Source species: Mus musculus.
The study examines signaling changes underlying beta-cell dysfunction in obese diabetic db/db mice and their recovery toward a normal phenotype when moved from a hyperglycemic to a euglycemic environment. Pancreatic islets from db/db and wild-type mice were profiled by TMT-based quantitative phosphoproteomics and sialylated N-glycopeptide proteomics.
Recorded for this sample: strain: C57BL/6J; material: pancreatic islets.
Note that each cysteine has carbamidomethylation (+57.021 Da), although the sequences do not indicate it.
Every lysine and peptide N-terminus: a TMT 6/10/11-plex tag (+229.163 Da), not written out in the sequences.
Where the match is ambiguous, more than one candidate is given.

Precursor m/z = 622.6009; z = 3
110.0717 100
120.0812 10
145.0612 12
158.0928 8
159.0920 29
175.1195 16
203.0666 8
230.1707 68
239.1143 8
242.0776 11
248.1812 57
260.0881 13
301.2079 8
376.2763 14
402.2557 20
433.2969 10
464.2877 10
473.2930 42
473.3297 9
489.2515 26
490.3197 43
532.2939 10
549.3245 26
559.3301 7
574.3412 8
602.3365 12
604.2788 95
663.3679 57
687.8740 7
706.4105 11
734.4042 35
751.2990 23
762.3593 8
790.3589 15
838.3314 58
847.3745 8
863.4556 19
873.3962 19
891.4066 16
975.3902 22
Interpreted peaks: {"175.1195": "y1 +R", "751.2990": "y5", "838.3314": "y6 +S", "975.3902": "y7 +H", "489.2515": "b3 +SGD", "604.2788": "b4 +N(+0.98)", "790.3589": "b5 +W", "891.4066": "b6 +T", "158.0928": "y1-NH3", "873.3962": "b6-H2O", "762.3593": "a5", "239.1143": "int(TH)", "110.0717": "imm(H)", "159.0920": "imm(W)", "230.1707": "intact tag"}
Match: SGDN(+0.98)WTHSCQQCR (99%)
Modified residues: deamidation on N4; Calculated monoisotopic mass: 1864.7784 Da; Error: +1.3 ppm; Intensity explained: 52%; Backbone bonds with an ion: 7 of 12; Source protein: Protein kinase C-binding protein NELL1 (Nell1, Q2VWQ2); Position in protein: 705-717; Measured neutral mass: 1864.781 Da; Residues the ladder does not order: S1-D3, C9-C12